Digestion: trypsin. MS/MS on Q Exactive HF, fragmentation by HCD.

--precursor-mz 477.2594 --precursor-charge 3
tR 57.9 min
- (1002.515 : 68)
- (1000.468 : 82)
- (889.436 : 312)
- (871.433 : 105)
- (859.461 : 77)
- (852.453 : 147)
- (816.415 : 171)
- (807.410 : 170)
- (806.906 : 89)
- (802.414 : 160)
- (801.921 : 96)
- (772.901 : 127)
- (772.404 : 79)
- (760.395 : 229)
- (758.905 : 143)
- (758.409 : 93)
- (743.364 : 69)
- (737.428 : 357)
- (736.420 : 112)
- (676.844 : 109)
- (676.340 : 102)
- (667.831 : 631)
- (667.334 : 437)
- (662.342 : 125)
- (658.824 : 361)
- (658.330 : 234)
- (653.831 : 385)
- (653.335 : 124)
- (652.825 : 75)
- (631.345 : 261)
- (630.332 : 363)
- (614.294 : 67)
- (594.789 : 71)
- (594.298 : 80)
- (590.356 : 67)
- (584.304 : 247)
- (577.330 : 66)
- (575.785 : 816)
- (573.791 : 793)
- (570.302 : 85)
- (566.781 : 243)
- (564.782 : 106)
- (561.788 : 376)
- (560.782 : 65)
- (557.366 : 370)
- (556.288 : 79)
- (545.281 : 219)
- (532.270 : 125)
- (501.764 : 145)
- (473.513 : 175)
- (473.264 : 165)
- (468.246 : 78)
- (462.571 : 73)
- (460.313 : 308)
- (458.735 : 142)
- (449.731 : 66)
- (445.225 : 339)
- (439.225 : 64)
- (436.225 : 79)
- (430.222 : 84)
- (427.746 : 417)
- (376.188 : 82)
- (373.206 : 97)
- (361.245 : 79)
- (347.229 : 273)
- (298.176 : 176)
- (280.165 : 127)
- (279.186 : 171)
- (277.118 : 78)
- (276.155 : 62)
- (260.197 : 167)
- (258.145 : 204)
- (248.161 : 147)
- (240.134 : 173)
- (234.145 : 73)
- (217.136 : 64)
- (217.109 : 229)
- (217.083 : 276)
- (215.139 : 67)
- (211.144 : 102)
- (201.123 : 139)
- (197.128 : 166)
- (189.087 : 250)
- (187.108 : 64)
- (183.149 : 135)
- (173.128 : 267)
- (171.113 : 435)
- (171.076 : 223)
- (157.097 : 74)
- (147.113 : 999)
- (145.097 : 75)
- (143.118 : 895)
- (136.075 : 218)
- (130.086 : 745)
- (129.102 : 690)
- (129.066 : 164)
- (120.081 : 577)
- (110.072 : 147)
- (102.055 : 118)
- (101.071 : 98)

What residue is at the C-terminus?
The residue is lysine (K).

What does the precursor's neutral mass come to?
From (m/z − 1.00728) × 3 we get 1428.756 Da.

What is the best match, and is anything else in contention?
GLLGSLEEARGAEK, 99%

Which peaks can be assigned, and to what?
147.113 (y1) | 276.155 (y2) | 760.395 (y7) | 889.436 (y8) | 445.225 (y8^2) | 1002.515 (y9) | 501.764 (y9^2) | 545.281 (y10^2) | 573.791 (y11^2) | 630.332 (y12^2) | 171.113 (b2) | 129.102 (y1-H2O) | 130.086 (y1-NH3) | 258.145 (y2-H2O) | 743.364 (y7-NH3) | 871.433 (y8-H2O) | 564.782 (y11-H2O^2) | 852.453 (b9-H2O) | 143.118 (a2) | 102.055 (imm. E)

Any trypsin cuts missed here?
1 skipped, after R10.

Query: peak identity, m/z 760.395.
The peak at m/z 760.395 belongs to y7, i.e. the last 7 residues (EARGAEK), charge 1+.

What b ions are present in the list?
b2.

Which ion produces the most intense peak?
The peak at m/z 147.113 is assigned to y1, which represents the last residue (K), charge 1+.